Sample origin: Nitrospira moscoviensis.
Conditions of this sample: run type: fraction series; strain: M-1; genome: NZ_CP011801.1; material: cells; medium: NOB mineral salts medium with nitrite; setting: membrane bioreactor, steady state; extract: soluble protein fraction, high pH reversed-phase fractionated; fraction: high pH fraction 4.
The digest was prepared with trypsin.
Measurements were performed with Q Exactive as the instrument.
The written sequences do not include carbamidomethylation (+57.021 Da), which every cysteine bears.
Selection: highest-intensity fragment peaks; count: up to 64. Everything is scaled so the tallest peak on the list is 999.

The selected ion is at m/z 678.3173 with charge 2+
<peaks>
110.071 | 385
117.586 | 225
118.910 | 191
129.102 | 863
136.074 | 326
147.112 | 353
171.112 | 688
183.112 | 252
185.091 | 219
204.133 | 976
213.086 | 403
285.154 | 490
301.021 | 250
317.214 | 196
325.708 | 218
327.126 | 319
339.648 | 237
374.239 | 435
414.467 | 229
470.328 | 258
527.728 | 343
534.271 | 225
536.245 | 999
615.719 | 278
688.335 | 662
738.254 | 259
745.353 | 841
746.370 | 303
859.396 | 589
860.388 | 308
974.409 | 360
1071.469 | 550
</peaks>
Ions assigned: 147.112 [y1]; 204.133 [y2]; 317.214 [y3]; 374.239 [y4]; 534.271 [y5]; 688.335 [y7]; 745.353 [y8]; 859.396 [y9]; 1071.469 [y11]; 536.245 [y11 2+]; 171.112 [b2]; 285.154 [b3]; 129.102 [y1-H2O]; 527.728 [y11-NH3 2+]; 185.091 [int. PD-CO]; 213.086 [int. PD]; 327.126 [int. NPD]
Match: LGNPDNGPGCGLGK
Confidence in the match: 99%
Modified residues: only the fixed ones; Theoretical neutral mass: 1354.6299 Da; Precursor mass error: -7.3 ppm; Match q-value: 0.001; Taxon: Nitrospira moscoviensis; Precursor neutral mass: 1354.620 Da; Order not fixed by the main ion series: L1-G2, P4-D5, P8-G9